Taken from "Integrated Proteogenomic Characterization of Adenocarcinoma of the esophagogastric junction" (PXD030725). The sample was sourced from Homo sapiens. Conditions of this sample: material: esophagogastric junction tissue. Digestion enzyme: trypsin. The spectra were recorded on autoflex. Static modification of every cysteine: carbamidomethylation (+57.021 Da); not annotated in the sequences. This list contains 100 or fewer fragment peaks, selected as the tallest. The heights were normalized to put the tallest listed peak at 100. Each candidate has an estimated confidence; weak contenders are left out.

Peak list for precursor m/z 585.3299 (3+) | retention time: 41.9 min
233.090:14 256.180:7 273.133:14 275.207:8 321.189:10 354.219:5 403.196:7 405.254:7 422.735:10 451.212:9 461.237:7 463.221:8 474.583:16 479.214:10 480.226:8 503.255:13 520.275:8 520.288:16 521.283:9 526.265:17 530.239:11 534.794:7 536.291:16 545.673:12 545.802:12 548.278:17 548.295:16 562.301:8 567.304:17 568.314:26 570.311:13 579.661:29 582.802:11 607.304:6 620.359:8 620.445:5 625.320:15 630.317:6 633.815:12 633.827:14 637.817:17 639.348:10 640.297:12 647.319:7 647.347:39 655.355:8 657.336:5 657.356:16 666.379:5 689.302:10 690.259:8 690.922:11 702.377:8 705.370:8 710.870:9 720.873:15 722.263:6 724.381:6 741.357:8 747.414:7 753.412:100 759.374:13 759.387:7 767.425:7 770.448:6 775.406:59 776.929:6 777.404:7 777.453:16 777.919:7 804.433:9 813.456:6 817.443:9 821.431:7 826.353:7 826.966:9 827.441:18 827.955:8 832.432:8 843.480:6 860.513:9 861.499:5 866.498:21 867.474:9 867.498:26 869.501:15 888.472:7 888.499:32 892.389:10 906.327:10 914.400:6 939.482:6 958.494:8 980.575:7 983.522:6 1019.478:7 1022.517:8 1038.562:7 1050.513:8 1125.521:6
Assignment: VREYVQLISVYEKK (prob. 99%)
Theoretical neutral mass: 1752.9774 Da | Precursor error: -5.4 ppm | Observed mass: 1752.968 Da | Residues the ladder does not order: E3-Y4, Y11-E12
Matched peaks:
m/z 256.180: b2
m/z 275.207: y2
m/z 479.214: internal-SVYE
m/z 520.275: internal-VYEK
m/z 520.288: a4
m/z 536.291: b9-NH3^2
m/z 545.802: y9-NH3^2
m/z 548.278: b4
m/z 567.304: y4
m/z 579.661: precursor-NH3^3
m/z 630.317: b5-NH3
m/z 647.347: b5
m/z 666.379: y5
m/z 747.414: a6
m/z 753.412: y6
m/z 775.406: b6
m/z 804.433: b13^2
m/z 827.955: y13^2
m/z 866.498: y7
m/z 888.499: b7